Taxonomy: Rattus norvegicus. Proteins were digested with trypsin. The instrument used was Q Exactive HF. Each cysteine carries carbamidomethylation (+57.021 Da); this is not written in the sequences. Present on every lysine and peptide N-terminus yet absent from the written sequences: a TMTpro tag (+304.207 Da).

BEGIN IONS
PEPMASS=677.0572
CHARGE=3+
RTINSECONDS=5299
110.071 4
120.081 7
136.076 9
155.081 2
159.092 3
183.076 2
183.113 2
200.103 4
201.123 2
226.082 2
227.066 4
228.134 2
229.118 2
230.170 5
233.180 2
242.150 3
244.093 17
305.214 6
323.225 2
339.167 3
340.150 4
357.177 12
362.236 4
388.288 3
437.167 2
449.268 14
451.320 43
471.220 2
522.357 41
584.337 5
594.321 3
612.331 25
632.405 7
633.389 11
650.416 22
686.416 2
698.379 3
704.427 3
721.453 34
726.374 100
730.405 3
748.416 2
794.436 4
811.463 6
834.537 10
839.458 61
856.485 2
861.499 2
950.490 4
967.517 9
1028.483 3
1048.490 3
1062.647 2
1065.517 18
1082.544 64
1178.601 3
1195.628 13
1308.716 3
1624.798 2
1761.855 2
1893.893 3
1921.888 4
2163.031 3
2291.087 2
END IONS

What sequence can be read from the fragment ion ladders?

A neutral mass of 2028.150 Da follows from the precursor at m/z 677.0572 with charge 3+.

y series (read from the C-terminus; start 19.018, water plus a proton):
y1 451.320: +432.302 = K(+304.21)
y2 522.357: +71.037 = A
y3 650.416: +128.059 = Q
y4 721.453: +71.037 = A
y5 834.537: +113.084 = L/I
y7 1062.647: +228.110 = perhaps D + L/I, or E + V, or M + P (order unknown)
MH+ exceeds the last y ion by 966.51, corresponding to a gap, not read here

b-ion series, N-terminus onward, starting at 1.007 (a proton):
b1 362.236: +361.229 = G with the terminal +304.21
b2 449.268: +87.032 = S
b3 612.331: +163.063 = Y
b4 726.374: +114.043 = N
b5 839.458: +113.084 = L/I
b6 967.517: +128.059 = Q
b7 1082.544: +115.027 = D
b8 1195.628: +113.084 = L/I
b9 1308.716: +113.088 = L/I

The matching peptide is GSYNLQDLLAQAK; 2028.150 Da is its calculated mass. The steps do not tell L from I, so the letters chosen there are not shown by the ladders.

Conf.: secure
Peak assignments:
m/z 136.076: Imm-Y
m/z 200.103: internal AQ
m/z 201.123: internal DL-CO
m/z 228.134: internal NL
m/z 229.118: internal DL
m/z 242.150: internal LQ
m/z 244.093: internal QD
m/z 305.214: cleaved tag
m/z 357.177: internal LQD
m/z 362.236: b1
m/z 449.268: b2
m/z 451.320: y1
m/z 471.220: internal NLQD
m/z 522.357: y2
m/z 584.337: a3
m/z 594.321: b3-H2O
m/z 612.331: b3
m/z 632.405: y3-H2O
m/z 633.389: y3-NH3
m/z 650.416: y3
m/z 698.379: a4
m/z 704.427: y4-NH3
m/z 721.453: y4
m/z 726.374: b4
m/z 811.463: a5
m/z 834.537: y5
m/z 839.458: b5
m/z 950.490: b6-NH3
m/z 967.517: b6
m/z 1062.647: y7
m/z 1065.517: b7-NH3
m/z 1082.544: b7
m/z 1178.601: b8-NH3
m/z 1195.628: b8
m/z 1308.716: b9